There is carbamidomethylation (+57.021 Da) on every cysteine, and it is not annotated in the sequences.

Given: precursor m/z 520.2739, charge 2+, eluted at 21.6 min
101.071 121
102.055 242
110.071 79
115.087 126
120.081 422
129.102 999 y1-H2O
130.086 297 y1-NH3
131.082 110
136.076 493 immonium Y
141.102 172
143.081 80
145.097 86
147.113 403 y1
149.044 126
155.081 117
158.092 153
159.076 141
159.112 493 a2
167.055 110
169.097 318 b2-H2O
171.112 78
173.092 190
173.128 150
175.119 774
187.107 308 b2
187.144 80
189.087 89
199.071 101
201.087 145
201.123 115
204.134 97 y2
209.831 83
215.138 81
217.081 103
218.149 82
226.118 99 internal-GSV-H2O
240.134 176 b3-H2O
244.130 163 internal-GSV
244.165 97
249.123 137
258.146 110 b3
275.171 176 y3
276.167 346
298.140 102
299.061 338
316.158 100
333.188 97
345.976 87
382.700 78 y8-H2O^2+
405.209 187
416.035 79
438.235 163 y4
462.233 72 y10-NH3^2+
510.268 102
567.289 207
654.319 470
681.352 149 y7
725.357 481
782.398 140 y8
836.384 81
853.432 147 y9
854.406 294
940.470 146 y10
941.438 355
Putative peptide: VSATGSVYAGK, 99%
Formula: C45H74N12O16
Mass error: -1.3 ppm
Explained intensity: 39%
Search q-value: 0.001
Residues whose order the peaks leave open: G5-V7

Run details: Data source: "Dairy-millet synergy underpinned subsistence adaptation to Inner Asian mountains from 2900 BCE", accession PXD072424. Conditions of this sample: organism: Homo sapiens; material: dental calculus; extract: EDTA demineralization, FASP tryptic digest. The protein sample was treated with trypsin for digestion. Measured on Q Exactive HF.